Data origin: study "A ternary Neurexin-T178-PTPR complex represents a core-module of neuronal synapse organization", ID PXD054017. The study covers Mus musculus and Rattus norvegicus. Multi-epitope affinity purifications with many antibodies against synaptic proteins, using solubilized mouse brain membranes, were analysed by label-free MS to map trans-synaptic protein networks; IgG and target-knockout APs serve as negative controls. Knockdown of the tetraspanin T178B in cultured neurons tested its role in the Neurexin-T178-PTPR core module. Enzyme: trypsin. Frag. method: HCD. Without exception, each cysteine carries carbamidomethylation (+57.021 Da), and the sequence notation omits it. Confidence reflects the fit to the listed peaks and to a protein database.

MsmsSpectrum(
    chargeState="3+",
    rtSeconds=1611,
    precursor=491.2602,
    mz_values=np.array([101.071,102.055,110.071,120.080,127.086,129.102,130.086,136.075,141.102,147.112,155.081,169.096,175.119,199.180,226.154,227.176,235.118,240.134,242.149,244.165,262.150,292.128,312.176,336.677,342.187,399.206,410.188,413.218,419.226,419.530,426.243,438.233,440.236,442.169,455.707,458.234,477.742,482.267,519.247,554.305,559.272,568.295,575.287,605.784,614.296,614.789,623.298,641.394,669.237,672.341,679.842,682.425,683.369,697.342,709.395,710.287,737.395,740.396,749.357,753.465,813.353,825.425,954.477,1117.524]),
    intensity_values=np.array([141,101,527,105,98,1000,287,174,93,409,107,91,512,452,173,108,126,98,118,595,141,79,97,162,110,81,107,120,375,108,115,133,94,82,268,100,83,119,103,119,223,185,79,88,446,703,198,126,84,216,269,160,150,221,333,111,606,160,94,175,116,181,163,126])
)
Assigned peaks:
175.119 y1 +R
312.176 y2 +H
440.236 y3 +Q
568.295 y4 +Q
697.342 y5 +E
825.425 y6 +K
413.218 y6²⁺
954.477 y7 +E
477.742 y7²⁺
1117.524 y8 +Y
559.272 y8²⁺
623.298 y9²⁺ +Q
679.842 y10²⁺ +L
227.176 b2 +IL
614.296 y9-H2O²⁺
614.789 y9-NH3²⁺
199.180 a2
101.071 Imm-Q
102.055 Imm-E
110.071 Imm-H
136.075 Imm-Y
ID: ILQYEKEQQHR
Confidence: very strong, 99%
Modified residues: none | Formula: C64H102N20O20 | Precursor error: +0.6 ppm | Cleavages seen: 10 of 10 | Measured neutral mass: 1470.759 Da | Order not shown by the fragments: none